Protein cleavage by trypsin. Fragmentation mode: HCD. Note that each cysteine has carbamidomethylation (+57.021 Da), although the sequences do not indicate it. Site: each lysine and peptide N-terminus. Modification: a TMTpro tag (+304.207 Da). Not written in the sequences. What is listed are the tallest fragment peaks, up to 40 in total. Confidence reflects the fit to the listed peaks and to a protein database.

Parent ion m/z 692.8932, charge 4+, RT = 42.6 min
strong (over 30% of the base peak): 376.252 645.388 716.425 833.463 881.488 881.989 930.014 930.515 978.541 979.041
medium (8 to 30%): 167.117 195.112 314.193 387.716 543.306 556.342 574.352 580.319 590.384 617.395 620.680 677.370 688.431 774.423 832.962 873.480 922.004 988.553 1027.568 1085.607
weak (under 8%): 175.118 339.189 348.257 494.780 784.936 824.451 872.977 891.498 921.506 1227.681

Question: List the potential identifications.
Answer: APTAAPPPPPPSRPSVAVPPPPPNR - 0.99

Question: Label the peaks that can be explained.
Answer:
y18(2+)+i	930.515
b5	716.425
y18(2+)	930.014
y19(2+)+i	979.041
y17(2+)+i	881.989
b4	645.388
b1	376.252
y17(2+)	881.488
y16(2+)+i	833.463
y19(2+)	978.541
y16(2+)	832.962
y7	774.423
internal-PP	195.112
y7(2+)	387.716
b3	574.352
b3-H2O	556.342
internal-PP-CO	167.117
y6	677.370
y5	580.319
y18-NH3(2+)+i	922.004
y17-NH3(2+)+i	873.480
a5	688.431
a4	617.395
y12	1227.681
y1	175.118
y17-NH3(2+)	872.977
y16-NH3(2+)	824.451
y18-NH3(2+)	921.506
y6(2+)	339.189
a1	348.257

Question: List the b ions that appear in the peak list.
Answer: b1, b3, b4 and b5.

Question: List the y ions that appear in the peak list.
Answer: y1, y5, y6, y7, y12, y16, y17, y18 and y19.

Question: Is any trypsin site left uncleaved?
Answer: Missed sites: 0.

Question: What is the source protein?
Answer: Actin nucleation-promoting factor WASL (WASL, O00401), residues 317 to 341.